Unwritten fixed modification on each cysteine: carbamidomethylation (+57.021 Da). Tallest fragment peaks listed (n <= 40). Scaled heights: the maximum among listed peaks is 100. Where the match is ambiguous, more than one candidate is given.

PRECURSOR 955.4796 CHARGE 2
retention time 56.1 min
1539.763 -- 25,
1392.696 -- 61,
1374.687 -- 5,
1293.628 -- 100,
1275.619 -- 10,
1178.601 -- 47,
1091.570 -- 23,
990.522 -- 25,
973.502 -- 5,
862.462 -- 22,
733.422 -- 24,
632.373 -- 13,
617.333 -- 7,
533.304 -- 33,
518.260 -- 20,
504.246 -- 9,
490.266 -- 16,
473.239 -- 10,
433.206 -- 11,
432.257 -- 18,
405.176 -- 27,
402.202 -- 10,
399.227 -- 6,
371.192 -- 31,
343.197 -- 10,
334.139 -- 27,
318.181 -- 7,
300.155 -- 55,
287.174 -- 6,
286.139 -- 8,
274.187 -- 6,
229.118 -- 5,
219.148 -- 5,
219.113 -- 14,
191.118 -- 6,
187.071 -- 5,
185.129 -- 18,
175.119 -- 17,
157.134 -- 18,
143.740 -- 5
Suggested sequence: ALDAFVDSTQETVTGTVR
Estimated probability: 99%
PTMs: none | Error: +0.9 ppm | Share of listed intensity explained: 89% | Backbone bonds with an ion: 15 of 17 | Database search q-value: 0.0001 | Residues whose order the peaks leave open: A1-L2, G15-T16
Labelled peaks: 157.134 a2 | 175.119 y1 | 185.129 b2 | 187.071 int DA | 191.118 int AF-CO | 219.113 int AF | 229.118 int LD | 274.187 y2 | 300.155 b3 | 318.181 int AFV | 334.139 int DAF | 343.197 a4 | 371.192 b4 | 432.257 y4 | 433.206 int DAFV | 490.266 a5 | 518.260 b5 | 533.304 y5 | 617.333 b6 | 632.373 y6 | 733.422 y7 | 862.462 y8 | 973.502 y9-NH3 | 990.522 y9 | 1091.570 y10 | 1178.601 y11 | 1275.619 y12-H2O | 1293.628 y12 | 1374.687 y13-H2O | 1392.696 y13 | 1539.763 y14

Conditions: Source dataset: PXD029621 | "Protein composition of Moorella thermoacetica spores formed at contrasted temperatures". Organism(s): Moorella thermoacetica ATCC 39073. Digestion enzyme: trypsin. Instrument: Exactive Plus; fragmentation: HCD.